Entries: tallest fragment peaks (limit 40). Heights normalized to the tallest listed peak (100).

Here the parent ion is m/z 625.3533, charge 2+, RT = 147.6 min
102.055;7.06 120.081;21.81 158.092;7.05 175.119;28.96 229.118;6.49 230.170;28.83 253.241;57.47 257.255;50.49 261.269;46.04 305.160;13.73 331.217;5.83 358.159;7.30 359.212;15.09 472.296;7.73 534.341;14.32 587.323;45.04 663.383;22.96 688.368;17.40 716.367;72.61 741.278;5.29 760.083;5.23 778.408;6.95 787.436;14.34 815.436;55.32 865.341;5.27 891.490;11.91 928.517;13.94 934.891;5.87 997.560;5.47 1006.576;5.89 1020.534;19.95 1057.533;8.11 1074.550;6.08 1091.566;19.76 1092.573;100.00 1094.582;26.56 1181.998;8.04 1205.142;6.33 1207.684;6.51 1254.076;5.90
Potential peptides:
#1 [+229.1629]-ELDEVLFR (confidence 99%)
Monoisotopic mass: 1248.6917 Da | Mass error: +0.3 ppm | Share of listed intensity explained: 52% | Backbone bonds with an ion: 7 of 7 | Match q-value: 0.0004 | Source protein: IQ motif and ankyrin repeat domain-containing protein (MGAL_10B043420, A0A8B6H5N0) | Location: 427-434 | Species: Mytilus galloprovincialis | Precursor neutral mass: 1248.692 Da
Fragment annotation:
E immonium: 102.055
F immonium: 120.081
y1-NH3: 158.092
y1: 175.119
internal LD: 229.118
whole tag: 230.170
y2-NH3: 305.160
a1: 331.217
internal LDE: 358.159
b1: 359.212
b2: 472.296
y4: 534.341
b3: 587.323
y5: 663.383
a4: 688.368
b4: 716.367
y6: 778.408
a5: 787.436
b5: 815.436
y7: 891.490
b6: 928.517

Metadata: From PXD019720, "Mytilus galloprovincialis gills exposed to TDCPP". Organism of origin: Mytilus galloprovincialis. Gill proteins extracted in urea/thiourea/CHAPS, pooled (4 gills), acetone-precipitated, reduced, alkylated, trypsin-digested, TMT6plex-labelled, high-pH reversed-phase fractionated (8 fractions); nanoLC-MS/MS on an LTQ Orbitrap Elite. Enzyme used for proteolysis: trypsin. Mass spectrometer: LTQ Orbitrap Elite.